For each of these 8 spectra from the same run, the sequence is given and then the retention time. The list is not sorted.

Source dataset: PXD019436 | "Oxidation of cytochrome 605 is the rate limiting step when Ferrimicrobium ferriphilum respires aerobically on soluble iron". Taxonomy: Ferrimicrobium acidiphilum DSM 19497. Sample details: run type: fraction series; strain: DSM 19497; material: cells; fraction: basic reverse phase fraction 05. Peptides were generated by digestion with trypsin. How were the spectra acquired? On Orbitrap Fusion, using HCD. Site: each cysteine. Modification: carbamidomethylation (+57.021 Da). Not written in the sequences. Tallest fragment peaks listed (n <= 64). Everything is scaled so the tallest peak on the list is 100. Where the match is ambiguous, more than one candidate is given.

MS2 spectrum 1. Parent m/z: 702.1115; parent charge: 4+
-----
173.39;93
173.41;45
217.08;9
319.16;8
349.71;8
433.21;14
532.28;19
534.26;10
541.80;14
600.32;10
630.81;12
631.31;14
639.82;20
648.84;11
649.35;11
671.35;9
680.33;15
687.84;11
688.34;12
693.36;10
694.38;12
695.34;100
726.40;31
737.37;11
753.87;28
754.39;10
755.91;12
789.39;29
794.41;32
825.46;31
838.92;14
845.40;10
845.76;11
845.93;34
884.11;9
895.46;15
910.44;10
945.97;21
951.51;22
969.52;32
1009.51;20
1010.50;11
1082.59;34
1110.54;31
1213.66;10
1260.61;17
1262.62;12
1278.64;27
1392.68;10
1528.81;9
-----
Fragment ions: 319.16 (y3); 433.21 (y4); 532.28 (y5); 541.80 (b10++); 630.81 (y12-H2O++); 631.31 (y12-NH3++); 639.82 (y12++); 648.84 (b12-H2O++); 649.35 (b12-NH3++); 687.84 (y13-H2O++); 688.34 (y13-NH3++); 695.34 (y6); 726.40 (b6); 737.37 (y14-H2O++); 755.91 (b14-NH3++); 794.41 (y7); 825.46 (b7); 895.46 (y8); 910.44 (y17-NH3++); 951.51 (b9-H2O); 969.52 (b9); 1009.51 (y9); 1082.59 (b10); 1110.54 (y10); 1213.66 (b11); 1260.61 (y12-H2O); 1278.64 (y12); 1392.68 (y13)
Putative peptide: VTHQLFVSGLMTVNPATNTVYVNN(+0.98)GK (prob. 95%)
RT: 37.7 min

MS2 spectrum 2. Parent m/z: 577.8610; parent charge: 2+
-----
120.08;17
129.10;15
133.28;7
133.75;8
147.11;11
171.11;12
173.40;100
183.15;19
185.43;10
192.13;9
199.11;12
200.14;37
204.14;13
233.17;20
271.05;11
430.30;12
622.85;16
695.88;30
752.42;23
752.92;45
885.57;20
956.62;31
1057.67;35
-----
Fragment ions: 129.10 (y1-H2O); 147.11 (y1); 171.11 (a2); 199.11 (b2); 204.14 (y2); 430.30 (y4); 885.57 (y8); 956.62 (y9); 1057.67 (y10)
Putative peptide: PTATLQLLLGK (prob. 99%)
RT: 37.8 min

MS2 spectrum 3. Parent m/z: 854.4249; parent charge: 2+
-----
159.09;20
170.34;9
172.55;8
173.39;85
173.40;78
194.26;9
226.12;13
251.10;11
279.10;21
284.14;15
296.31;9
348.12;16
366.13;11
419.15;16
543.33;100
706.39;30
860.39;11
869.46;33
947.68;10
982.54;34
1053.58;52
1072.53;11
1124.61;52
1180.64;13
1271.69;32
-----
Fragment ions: 159.09 (imm. W); 251.10 (a2); 279.10 (b2); 284.14 (int(PW)); 348.12 (b3-H2O); 366.13 (b3); 419.15 (b4-H2O); 543.33 (y4); 706.39 (y5); 869.46 (y6); 982.54 (y7); 1053.58 (y8); 1124.61 (y9); 1271.69 (y10)
Putative peptide: YDSAFAALYYPWIK (prob. 99%)
RT: 46.3 min

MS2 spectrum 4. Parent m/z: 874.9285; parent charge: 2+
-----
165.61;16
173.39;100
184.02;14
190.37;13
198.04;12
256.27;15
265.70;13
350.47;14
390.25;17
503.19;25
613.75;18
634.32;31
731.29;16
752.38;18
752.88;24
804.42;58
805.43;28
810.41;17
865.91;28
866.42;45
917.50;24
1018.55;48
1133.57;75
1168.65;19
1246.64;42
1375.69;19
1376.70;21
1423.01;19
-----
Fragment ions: 390.25 (y3); 503.19 (b4); 634.32 (y5); 731.29 (b6); 752.38 (y13++); 804.42 (y7); 865.91 (p-H2O++); 866.42 (p-NH3++); 917.50 (y8); 1018.55 (y9); 1133.57 (y10); 1246.64 (y11); 1375.69 (y12); 1376.70 (y12 iso1)
Putative peptide: MNQQ(+0.98)LDTLGIEDSKR (prob. 85%) / MNQ(+0.98)QLDTLGIEDSKR (prob. 10%)
The peaks do not settle the modification site.
RT: 28.1 min

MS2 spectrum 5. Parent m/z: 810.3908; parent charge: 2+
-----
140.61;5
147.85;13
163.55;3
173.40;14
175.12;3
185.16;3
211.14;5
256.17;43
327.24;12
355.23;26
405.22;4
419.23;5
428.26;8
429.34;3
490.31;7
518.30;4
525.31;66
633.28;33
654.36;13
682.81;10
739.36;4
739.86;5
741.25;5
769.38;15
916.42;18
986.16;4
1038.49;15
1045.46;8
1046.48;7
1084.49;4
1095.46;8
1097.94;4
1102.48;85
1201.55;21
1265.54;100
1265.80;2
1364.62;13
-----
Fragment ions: 175.12 (y1); 256.17 (b3); 327.24 (a4); 355.23 (b4); 428.26 (y4); 490.31 (a5); 518.30 (b5); 525.31 (y5); 633.28 (y11++); 654.36 (y6); 682.81 (y12++); 739.36 (y13++); 739.86 (y13++ iso1); 769.38 (y7); 916.42 (y8); 1038.49 (y10-CH4SO); 1045.46 (y9); 1095.46 (b10); 1102.48 (y10); 1201.55 (y11-CH4SO); 1265.54 (y11); 1364.62 (y12)
Putative peptide: AALVYGQ(+0.98)M(+15.99)DEPPGVR (prob. 99%)
RT: 28.5 min

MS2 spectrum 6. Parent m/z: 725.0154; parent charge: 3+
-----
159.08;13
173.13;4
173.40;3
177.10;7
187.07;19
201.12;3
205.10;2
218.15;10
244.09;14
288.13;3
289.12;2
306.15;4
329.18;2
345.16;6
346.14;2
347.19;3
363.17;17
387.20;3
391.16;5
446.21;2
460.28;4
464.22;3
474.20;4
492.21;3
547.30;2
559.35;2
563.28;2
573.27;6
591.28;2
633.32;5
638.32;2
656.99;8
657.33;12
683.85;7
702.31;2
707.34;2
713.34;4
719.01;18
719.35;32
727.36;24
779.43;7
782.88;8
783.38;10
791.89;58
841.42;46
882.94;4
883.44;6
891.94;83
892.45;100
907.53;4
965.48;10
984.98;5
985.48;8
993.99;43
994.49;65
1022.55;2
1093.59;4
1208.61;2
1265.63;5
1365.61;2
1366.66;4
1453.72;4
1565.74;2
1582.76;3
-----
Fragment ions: 159.08 (a2); 177.10 (int(GF-CO)); 187.07 (b2); 201.12 (y2-NH3); 205.10 (int(GF)); 218.15 (y2); 244.09 (b3); 288.13 (int(GFT-H2O)); 306.15 (int(GFT)); 329.18 (y3-H2O); 347.19 (y3); 363.17 (a4); 391.16 (b4); 460.28 (y4); 464.22 (a5); 474.20 (b5-H2O); 492.21 (b5); 547.30 (y10++); 559.35 (y5); 563.28 (a6); 573.27 (b6-H2O); 591.28 (b6); 633.32 (y12++); 683.85 (y13++); 702.31 (b7-H2O); 719.01 (p-H2O+++); 719.35 (p-H2O+++ iso1); 727.36 (y14++); 779.43 (y7); 782.88 (y15-H2O++); 783.38 (y15-H2O++ iso1); 791.89 (y15++); 841.42 (y16++); 882.94 (y17-H2O++); 883.44 (y17-H2O++ iso1); 891.94 (y17++); 892.45 (y17++ iso1); 907.53 (y8); 965.48 (y18++); 984.98 (y19-H2O++); 985.48 (y19-NH3++); 993.99 (y19++); 994.49 (y19++ iso1); 1022.55 (y9); 1093.59 (y10); 1208.61 (y11); 1265.63 (y12); 1453.72 (y14); 1565.74 (y15-NH3); 1582.76 (y15)
Putative peptide: GEGFTVESTGDADKGYVLQ(+0.98)AK (prob. 99%)
RT: 30.0 min

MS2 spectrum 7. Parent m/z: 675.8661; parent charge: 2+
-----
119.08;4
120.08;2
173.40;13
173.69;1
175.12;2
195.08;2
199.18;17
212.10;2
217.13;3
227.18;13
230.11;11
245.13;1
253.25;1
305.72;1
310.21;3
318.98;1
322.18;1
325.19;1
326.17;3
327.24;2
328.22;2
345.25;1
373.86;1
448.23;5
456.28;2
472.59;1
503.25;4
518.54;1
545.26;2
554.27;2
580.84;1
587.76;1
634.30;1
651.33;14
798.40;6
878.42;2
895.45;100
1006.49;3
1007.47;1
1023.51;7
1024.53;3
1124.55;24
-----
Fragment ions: 120.08 (imm. F); 175.12 (y1); 199.18 (a2); 212.10 (int(TQ-H2O)); 217.13 (int(PF-CO)); 227.18 (b2); 230.11 (int(TQ)); 245.13 (int(PF)); 310.21 (b3-H2O); 322.18 (y2); 326.17 (y5++); 328.22 (b3); 448.23 (y7++); 456.28 (b4); 503.25 (y8-H2O++); 554.27 (y4); 634.30 (y5-NH3); 651.33 (y5); 798.40 (y6); 878.42 (y7-NH3); 895.45 (y7); 1006.49 (y8-NH3); 1023.51 (y8); 1124.55 (y9)
Putative peptide: LITQPFPTMFR (prob. 99%)
RT: 39.3 min

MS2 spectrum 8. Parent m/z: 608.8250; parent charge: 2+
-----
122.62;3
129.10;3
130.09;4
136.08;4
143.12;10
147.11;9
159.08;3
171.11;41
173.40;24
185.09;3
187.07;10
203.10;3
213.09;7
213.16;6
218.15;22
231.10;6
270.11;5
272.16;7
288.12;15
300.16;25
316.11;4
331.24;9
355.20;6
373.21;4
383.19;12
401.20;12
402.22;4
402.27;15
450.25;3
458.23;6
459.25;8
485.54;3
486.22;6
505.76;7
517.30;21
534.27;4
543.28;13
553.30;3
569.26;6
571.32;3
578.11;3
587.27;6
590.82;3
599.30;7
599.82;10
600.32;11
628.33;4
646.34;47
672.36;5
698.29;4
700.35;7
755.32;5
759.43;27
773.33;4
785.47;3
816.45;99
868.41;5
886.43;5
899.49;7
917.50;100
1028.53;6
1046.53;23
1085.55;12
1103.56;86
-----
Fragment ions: 129.10 (y1-H2O); 130.09 (y1-NH3); 143.12 (a2); 147.11 (y1); 159.08 (int(TG)); 171.11 (b2); 187.07 (int(GE)); 203.10 (int(ET-CO)); 213.09 (int(ET-H2O)); 218.15 (y2); 231.10 (int(ET)); 270.11 (int(GET-H2O)); 272.16 (a3); 288.12 (int(GET)); 300.16 (b3); 316.11 (int(EDA)); 331.24 (y3); 373.21 (a4); 383.19 (b4-H2O); 401.20 (b4); 402.27 (y4); 450.25 (y9-H2O++); 458.23 (b5); 459.25 (y9++); 517.30 (y5); 543.28 (y11-H2O++); 553.30 (b6-H2O); 571.32 (b6); 599.82 (p-H2O++); 600.32 (p-H2O++ iso1); 628.33 (y6-H2O); 646.34 (y6); 672.36 (a7); 700.35 (b7); 759.43 (y7); 816.45 (y8); 868.41 (b9-H2O); 899.49 (y9-H2O); 917.50 (y9); 1028.53 (y10-H2O); 1046.53 (y10); 1085.55 (y11-H2O); 1103.56 (y11)
Putative peptide: LGETGLEDAIAK (prob. 99%)
RT: 29.4 min